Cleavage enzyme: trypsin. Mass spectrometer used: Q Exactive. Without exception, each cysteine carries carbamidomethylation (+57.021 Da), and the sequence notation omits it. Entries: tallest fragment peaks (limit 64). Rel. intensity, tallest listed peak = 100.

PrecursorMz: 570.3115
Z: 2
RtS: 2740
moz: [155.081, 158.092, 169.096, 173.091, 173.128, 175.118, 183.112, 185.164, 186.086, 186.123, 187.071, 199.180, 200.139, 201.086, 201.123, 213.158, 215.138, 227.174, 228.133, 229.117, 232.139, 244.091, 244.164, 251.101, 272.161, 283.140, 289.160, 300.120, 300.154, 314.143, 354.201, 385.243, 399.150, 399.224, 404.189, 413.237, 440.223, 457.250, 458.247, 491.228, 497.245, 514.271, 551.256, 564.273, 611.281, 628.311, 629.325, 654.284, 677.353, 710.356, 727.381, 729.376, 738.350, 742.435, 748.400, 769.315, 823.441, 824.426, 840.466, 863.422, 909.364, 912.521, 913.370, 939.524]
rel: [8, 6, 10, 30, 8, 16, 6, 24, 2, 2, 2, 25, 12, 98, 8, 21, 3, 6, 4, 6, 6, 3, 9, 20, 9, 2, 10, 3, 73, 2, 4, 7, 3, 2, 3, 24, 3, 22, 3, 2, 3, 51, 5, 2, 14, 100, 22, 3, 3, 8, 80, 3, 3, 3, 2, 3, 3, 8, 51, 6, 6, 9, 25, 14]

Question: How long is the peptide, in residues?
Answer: 12 residues.

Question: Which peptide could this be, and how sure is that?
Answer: AEVLVNGPGAGR [confident]

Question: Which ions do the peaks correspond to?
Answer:
ion	m/z
int GP	155.081
y1-NH3+	158.092
a2+	173.091
y1+	175.118
int VL-CO	185.164
int GAG	186.086
b2+	201.086
int EV-CO	201.123
int VL	213.158
int EV	229.117
y2+	232.139
a3+	272.161
int GPGA	283.140
b3+	300.154
a4+	385.243
b4+	413.237
y5-NH3+	440.223
y5+	457.250
y6-NH3+	497.245
y6+	514.271
y7-NH3+	611.281
y7+	628.311
y8-NH3+	710.356
y8+	727.381
y9-NH3+	823.441
y9+	840.466
y10+	939.524

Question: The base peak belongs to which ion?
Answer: The signal at m/z 628.311 corresponds to y7+, namely the last 7 residues (NGPGAGR), charge 1+.

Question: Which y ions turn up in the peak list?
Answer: y1, y2, y5, y6, y7, y8, y9 and y10.